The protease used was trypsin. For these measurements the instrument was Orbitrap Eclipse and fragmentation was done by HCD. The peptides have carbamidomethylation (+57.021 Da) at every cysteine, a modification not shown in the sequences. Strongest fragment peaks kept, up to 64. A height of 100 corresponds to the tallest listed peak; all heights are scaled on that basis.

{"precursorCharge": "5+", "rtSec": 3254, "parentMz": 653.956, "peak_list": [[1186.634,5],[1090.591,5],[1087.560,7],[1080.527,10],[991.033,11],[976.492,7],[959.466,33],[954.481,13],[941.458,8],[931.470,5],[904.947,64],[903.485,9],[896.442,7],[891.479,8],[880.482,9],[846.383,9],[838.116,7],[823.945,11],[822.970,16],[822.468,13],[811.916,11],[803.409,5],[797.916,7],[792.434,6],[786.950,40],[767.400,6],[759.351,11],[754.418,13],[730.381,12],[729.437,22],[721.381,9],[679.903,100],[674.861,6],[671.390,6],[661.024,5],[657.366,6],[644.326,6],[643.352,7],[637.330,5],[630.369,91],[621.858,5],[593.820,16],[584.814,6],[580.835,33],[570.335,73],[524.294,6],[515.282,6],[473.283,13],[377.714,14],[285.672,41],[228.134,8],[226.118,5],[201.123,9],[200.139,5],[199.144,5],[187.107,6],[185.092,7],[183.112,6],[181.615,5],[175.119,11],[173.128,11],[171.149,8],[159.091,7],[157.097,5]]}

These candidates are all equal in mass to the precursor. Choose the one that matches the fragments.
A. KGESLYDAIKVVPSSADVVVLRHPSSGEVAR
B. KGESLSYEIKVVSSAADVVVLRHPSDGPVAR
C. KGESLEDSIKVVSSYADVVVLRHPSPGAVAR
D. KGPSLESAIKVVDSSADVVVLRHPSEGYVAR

Answer: C
Count the b and y ions that match: 2 for A, 3 for B, 32 for C and 1 for D.

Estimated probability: 99%
Fragment matches:
679.903 y13^2
630.369 y12^2
570.335 y6
904.947 b17^2
285.672 y6^2
786.950 y15^2
580.835 y11^2
959.466 b9
729.437 y14^2
593.820 b11^2
822.970 y16^2+i
377.714 y8^2
822.468 y16^2
754.418 y8
954.481 b18^2
473.283 y5
730.381 b14^2
991.033 y19^2
173.128 SL-CO internal
759.351 b7
175.119 y1
811.916 b15^2
201.123 SL internal
721.381 b14-H2O^2
846.383 b8
891.479 y9
228.134 GAV internal
941.458 b9-H2O
171.149 VV-CO internal
1087.560 b10
896.442 b17-NH3^2
643.352 b12^2
185.092 PS internal
838.116 b23^3
584.814 b11-H2O^2
524.294 y10^2
187.107 VS internal
671.390 y13-NH3^2
644.326 b6
657.366 y7
183.112 SL-H2O internal
792.434 b22^3
515.282 b5
199.144 VV internal
157.097 PS-CO internal
803.409 b15-NH3^2
621.858 y12-NH3^2
931.470 a9
661.024 y19^3
1186.634 b11
226.118 PGA internal